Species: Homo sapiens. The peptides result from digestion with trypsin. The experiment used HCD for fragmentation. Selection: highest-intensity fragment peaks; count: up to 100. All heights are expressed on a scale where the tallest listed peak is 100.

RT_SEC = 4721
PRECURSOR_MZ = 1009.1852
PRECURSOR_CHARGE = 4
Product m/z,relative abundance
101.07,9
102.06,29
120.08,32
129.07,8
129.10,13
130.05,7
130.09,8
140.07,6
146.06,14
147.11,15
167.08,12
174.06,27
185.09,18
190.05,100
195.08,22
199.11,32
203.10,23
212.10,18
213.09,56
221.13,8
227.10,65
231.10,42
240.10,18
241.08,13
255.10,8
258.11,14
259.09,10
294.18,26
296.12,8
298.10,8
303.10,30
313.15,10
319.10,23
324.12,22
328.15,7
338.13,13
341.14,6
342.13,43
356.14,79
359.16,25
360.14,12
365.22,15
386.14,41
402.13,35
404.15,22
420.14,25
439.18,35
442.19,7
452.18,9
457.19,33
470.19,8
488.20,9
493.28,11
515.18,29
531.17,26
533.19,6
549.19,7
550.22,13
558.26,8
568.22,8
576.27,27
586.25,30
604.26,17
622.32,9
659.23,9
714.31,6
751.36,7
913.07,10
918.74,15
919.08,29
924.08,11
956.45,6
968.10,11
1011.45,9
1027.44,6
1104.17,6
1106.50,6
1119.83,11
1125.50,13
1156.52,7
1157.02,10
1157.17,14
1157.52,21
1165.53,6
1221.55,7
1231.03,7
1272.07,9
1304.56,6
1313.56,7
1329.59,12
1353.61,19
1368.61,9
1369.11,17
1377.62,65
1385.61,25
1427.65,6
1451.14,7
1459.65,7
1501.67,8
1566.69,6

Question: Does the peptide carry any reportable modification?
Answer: Yes. Modification(s): acetylation on the N-terminus and oxidation on M1.

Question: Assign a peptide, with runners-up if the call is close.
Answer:
1) [Acetyl]-M[Oxidation]ETEQPEETFPNTETNGEFGKRPAEDMEEEQAFK	99%

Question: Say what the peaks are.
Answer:
y1+: 147.11
y2+: 294.18
y3+: 365.22
y4+: 493.28
y5+: 622.32
y6+: 751.36
y8+: 1011.45
y16++: 956.45
y19++: 1106.50
y20++: 1157.02
y21++: 1221.55
y22++: 1272.07
y24++: 1377.62
y24+++: 918.74
y25++: 1451.14
y26++: 1501.67
y29+++: 1119.83
b1+: 190.05
b2+: 319.10
b3+: 420.14
b4+: 549.19
y1-H2O+: 129.10
y1-NH3+: 130.09
y24-H2O++: 1368.61
y24-NH3++: 1369.11
b2-CH4SO+: 255.10
b3-CH4SO+: 356.14
b3-H2O+: 402.13
b4-H2O+: 531.17
b5-H2O+: 659.23
internal PNT: 313.15
internal TEQ-H2O: 341.14
internal ETE-H2O: 342.13
internal TEQ: 359.16
internal ETE: 360.14
internal PNTE: 442.19
internal PEET: 457.19
internal ETEQ: 488.20
internal PEETF: 604.26
immonium Q: 101.07
immonium E: 102.06
immonium F: 120.08
y24+++ isotope: 919.08
y20++ isotope: 1157.52

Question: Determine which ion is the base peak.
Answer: Ion b1+ is the peak at m/z 190.05: the first residue (M), charge 1+.

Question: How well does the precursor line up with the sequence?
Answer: Calculated m/z: 1009.1861; error: -0.9 ppm.

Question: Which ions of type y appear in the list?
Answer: y1, y2, y3, y4, y5, y6, y8, y16, y19, y20, y21, y22, y24, y25, y26 and y29.